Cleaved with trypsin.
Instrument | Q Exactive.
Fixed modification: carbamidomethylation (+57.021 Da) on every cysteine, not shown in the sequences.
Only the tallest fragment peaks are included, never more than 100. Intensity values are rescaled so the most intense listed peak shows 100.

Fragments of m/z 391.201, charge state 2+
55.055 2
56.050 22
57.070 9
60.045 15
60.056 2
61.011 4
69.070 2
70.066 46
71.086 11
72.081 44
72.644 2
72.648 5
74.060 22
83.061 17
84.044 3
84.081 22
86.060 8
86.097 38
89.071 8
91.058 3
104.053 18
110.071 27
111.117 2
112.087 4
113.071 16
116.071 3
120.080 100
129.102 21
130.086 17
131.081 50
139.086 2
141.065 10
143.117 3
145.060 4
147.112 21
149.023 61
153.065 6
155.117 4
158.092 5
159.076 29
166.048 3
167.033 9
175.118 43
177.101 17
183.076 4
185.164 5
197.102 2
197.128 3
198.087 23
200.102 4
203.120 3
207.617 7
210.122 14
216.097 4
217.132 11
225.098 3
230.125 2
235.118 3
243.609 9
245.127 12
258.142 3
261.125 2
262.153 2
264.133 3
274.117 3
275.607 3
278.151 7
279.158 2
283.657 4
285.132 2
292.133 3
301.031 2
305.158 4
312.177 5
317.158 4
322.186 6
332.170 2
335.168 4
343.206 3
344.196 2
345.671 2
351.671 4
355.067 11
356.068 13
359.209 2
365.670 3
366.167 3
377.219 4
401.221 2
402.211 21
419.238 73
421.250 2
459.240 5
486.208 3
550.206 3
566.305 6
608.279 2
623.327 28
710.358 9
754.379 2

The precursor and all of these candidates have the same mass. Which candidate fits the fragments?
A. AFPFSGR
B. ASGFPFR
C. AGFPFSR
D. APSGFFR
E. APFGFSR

B; ASGFPFR. Number of matched b and y ions: 2 for A, 9 for B, 3 for C, 3 for D and 3 for E.

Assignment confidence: 99%
Assigned peaks:
- immonium S, 60.045
- immonium P, 70.066
- immonium R-NH3, 112.087
- immonium F, 120.080
- a2, 131.081
- b2-H2O, 141.065
- int. SG, 145.060
- y1-NH3, 158.092
- b2, 159.076
- y1, 175.118
- b3-H2O, 198.087
- b3, 216.097
- int. FP-CO, 217.132
- int. FP, 245.127
- y4++, 283.657
- y2-NH3, 305.158
- y2, 322.186
- y3-NH3, 402.211
- y3, 419.238
- y4, 566.305
- y5, 623.327
- y6, 710.358